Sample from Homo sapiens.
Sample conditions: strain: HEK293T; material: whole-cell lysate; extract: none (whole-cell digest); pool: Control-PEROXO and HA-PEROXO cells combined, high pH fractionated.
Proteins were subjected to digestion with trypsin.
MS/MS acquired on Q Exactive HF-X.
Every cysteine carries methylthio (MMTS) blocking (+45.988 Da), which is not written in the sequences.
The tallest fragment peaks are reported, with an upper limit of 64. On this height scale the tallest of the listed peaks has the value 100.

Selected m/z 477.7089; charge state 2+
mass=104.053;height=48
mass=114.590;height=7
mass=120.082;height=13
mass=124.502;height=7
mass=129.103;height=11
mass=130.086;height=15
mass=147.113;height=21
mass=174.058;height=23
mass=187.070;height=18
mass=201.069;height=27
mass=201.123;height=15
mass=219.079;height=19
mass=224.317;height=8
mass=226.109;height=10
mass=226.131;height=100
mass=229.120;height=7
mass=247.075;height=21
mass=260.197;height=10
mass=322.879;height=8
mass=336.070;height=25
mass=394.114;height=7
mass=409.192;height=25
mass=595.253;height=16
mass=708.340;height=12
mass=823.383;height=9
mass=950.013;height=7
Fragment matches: 104.053 imm(M); 129.103 y1-H2O; 130.086 y1-NH3; 147.113 y1; 187.070 internal-GE; 201.123 internal-DL-CO; 219.079 a2; 229.120 internal-DL; 247.075 b2; 260.197 y2; 336.070 internal-GEC; 409.192 y3; 595.253 y5; 708.340 y6; 823.383 y7
Rank 1: MDLGECLK (confident, 99%)
Formula: C38H67N9O13S3
Error: +1.3 ppm
Intensity explained: 56%
Cleavages seen: 6 of 7
Protein match: Putative RNA-binding protein Luc7-like 2 (LUC7L2, Q9Y383)
Residues: 54-61
Organism: Homo sapiens
Residues whose order the peaks leave open: G4-E5